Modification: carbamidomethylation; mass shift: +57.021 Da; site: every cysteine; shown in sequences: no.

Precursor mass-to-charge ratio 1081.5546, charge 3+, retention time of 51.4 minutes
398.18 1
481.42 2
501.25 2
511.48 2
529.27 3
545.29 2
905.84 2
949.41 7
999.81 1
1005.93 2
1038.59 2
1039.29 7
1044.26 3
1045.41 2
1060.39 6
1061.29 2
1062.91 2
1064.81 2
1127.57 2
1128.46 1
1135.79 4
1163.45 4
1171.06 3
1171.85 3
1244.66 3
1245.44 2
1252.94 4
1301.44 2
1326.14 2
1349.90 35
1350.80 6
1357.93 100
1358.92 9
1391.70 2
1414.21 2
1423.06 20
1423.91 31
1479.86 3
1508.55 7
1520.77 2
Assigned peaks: 1060.39 (y10); 1135.79 (y21++); 1171.06 (y22++); 1252.94 (y23++); 1357.93 (y25++); 1423.06 (y26++); 1479.86 (y27++); 1508.55 (y28++); 1005.93 (y28+++); 529.27 (b6); 1061.29 (y10 isotope)
Match: GAVGIMPIYAPEELVHATGYLPM[+15.9949]GIWGAQGK
Est. probability: 55%
Not ruled out: GAVGIM[+15.9949]PIYAPEELVHATGYLPMGIWGAQGK (30%)
Positional isomers that this scan does not fully resolve.
Neutral mass: 3241.642 Da

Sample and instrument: The study's record names Acetobacterium wieringae and Anaerotignum neopropionicum DSM 3847. Conditions of this sample: strain: Acetobacterium wieringae strain JM + Anaerotignum neopropionicum DSM 3847; material: cell pellet; treatment: carbon monoxide with 20 mM acetate; medium: basal medium with 1 mM formate, 0.1 g/L yeast extract, 20 mM acetate, CO/N2/CO2 (50:30:20) headspace; time: day 4; extract: SDS lysate, in-gel trypsin digest; fraction: gel slice 2. Digestion of the proteins employed trypsin. Spectra from LTQ Orbitrap, fragmentation method CID. MS2 resolution: low (0.5 m/z tolerance).